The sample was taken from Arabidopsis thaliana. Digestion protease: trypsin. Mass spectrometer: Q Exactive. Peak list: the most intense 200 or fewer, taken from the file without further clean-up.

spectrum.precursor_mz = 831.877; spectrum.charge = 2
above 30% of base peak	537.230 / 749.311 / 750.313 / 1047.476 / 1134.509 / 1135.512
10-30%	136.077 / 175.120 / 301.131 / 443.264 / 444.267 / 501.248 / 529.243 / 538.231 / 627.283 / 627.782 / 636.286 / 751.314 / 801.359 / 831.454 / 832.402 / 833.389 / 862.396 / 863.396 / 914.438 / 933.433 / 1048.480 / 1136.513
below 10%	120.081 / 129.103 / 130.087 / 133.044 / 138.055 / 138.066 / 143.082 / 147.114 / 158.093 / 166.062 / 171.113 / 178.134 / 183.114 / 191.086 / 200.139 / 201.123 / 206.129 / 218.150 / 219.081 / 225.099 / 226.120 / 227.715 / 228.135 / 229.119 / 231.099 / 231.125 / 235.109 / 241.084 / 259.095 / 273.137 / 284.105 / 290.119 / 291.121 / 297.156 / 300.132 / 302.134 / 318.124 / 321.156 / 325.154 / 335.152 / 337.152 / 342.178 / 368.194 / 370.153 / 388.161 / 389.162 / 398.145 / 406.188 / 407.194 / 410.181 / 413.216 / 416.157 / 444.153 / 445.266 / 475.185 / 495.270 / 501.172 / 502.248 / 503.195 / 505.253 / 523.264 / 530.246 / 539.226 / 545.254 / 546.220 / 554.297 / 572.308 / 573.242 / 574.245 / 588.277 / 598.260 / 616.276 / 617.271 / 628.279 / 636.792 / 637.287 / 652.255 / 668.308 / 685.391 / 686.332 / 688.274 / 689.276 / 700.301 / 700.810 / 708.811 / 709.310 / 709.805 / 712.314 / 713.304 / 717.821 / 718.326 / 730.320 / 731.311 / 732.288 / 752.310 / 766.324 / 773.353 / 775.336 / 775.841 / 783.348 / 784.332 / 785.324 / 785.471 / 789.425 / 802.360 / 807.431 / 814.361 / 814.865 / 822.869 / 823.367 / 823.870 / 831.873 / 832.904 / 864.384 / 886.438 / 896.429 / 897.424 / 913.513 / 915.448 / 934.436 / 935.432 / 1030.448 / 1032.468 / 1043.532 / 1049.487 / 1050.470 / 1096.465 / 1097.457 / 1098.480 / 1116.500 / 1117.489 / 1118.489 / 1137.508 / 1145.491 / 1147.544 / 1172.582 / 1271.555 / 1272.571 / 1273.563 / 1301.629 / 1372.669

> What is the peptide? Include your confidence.
IDYHSNAIPDMAC(+57.02)R - 0.99

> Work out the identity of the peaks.
* 175.120 = y(1) +R
* 335.152 = y(2) +C(+57.02)
* 406.188 = y(3) +A
* 537.230 = y(4) +M
* 652.255 = y(5) +D
* 749.311 = y(6) +P
* 862.396 = y(7) +I
* 933.433 = y(8) +A
* 1047.476 = y(9) +N
* 1134.509 = y(10) +S
* 636.286 = y(11)++ +H
* 717.821 = y(12)++ +Y
* 775.336 = y(13)++ +D
* 229.119 = b(2) +ID
* 529.243 = b(4) +YH
* 616.276 = b(5) +S
* 730.320 = b(6) +N
* 801.359 = b(7) +A
* 914.438 = b(8) +I
* 158.093 = y(1)-NH3
* 318.124 = y(2)-NH3
* 732.288 = y(6)-NH3
* 1030.448 = y(9)-NH3
* 1116.500 = y(10)-H2O
* 1117.489 = y(10)-NH3
* 627.283 = y(11)-H2O++
* 708.811 = y(12)-H2O++
* 766.324 = y(13)-H2O++
* 598.260 = b(5)-H2O
* 712.314 = b(6)-H2O
* 783.348 = b(7)-H2O
* 784.332 = b(7)-NH3
* 896.429 = b(8)-H2O
* 201.123 = a(2)
* 501.248 = a(4)
* 588.277 = a(5)
* 822.869 = p-H2O++
* 823.367 = p-NH3++
* 831.873 = p++
* 225.099 = internal-HS
* 273.137 = internal-YH-CO
* 301.131 = internal-YH
* 370.153 = internal-YHS-H2O
* 388.161 = internal-YHS
* 410.181 = internal-HSNA
* 416.157 = internal-DYH
* 503.195 = internal-DYHS
* 133.044 = Imm-C(cam)
* 136.077 = Imm-Y
* 302.134 = internal-YH isotope
* 389.162 = internal-YHS isotope
* 407.194 = y(3) isotope
* 502.248 = a(4) isotope
* 530.246 = b(4) isotope
* 538.231 = y(4) isotope
* 627.782 = y(11)-H2O++ isotope
* 628.279 = y(11)-H2O++ 2nd isotope
* 636.792 = y(11)++ isotope
* 709.310 = y(12)-H2O++ isotope
* 718.326 = y(12)++ isotope
* 750.313 = y(6) isotope
* 751.314 = y(6) 2nd isotope
* 775.841 = y(13)++ isotope
* 802.360 = b(7) isotope
* 823.870 = p-NH3++ isotope
* 863.396 = y(7) isotope
* 915.448 = b(8) isotope
* 934.436 = y(8) isotope
* 935.432 = y(8) 2nd isotope
* 1048.480 = y(9) isotope
* 1049.487 = y(9) 2nd isotope
* 1118.489 = y(10)-NH3 isotope
* 1135.512 = y(10) isotope
* 1136.513 = y(10) 2nd isotope
* 1137.508 = y(10) 3rd isotope

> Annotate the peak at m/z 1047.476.
It is y(9) at m/z 1047.476: the last 9 residues (NAIPDMACR), charge 1+.

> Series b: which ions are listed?
b2, b4, b5, b6, b7 and b8.